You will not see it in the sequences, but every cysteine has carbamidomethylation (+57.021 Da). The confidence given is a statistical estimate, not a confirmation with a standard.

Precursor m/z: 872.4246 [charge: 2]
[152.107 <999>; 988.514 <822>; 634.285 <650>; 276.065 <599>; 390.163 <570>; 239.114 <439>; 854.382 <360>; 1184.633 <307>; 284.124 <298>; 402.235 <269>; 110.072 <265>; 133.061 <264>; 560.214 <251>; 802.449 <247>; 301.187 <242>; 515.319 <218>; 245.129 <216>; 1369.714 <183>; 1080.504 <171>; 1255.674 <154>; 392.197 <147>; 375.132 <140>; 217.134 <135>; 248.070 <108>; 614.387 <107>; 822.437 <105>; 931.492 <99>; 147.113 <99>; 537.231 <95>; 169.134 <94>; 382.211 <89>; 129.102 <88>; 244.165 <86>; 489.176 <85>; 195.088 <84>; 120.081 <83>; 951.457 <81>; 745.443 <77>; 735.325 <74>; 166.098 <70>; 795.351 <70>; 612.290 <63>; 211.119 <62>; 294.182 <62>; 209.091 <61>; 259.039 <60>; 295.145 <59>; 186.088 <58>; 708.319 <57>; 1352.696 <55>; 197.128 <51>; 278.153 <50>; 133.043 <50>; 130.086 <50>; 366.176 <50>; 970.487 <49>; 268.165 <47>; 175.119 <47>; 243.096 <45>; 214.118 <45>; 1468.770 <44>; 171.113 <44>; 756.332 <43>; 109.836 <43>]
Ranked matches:
1) DCVNAK(+68.03)GEGMVLTGPK - 0.99
Mods: crotonylation on K6; Elemental formula: C73H122N20O25S2; Precursor mass error: +0.9 ppm; Share of listed intensity explained: 43%; Bond coverage: 13 of 15; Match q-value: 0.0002; Source protein: DNA-directed RNA polymerase subunit beta' (rpoC, P0A8T8); Protein positions: 516-531; Measured neutral mass: 1742.835 Da; Order not shown by the fragments: D1-C2, G9-M10
Assigned peaks: 147.113: y1 | 244.165: y2 | 301.187: y3 | 402.235: y4 | 515.319: y5 | 614.387: y6 | 802.449: y8 | 931.492: y9 | 988.514: y10 | 1184.633: y11 | 1255.674: y12 | 1369.714: y13 | 1468.770: y14 | 276.065: b2 | 375.132: b3 | 489.176: b4 | 560.214: b5 | 756.332: b6 | 129.102: y1-H2O | 130.086: y1-NH3 | 1352.696: y13-NH3 | 795.351: b7-H2O | 248.070: a2 | 186.088: internal NA | 214.118: internal VN | 268.165: internal AK(+68.03) | 382.211: internal NAK(+68.03) | 133.043: C(cam) immonium

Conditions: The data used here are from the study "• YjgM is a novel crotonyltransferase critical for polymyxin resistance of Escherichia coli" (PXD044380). Sampled organism(s): Escherichia coli. Sample conditions: material: whole-cell protein; genotype: wild type; extract: crotonyl-lysine peptide enrichment. Digestion was done with trypsin. Note that the data were acquired on Q Exactive with HCD fragmentation.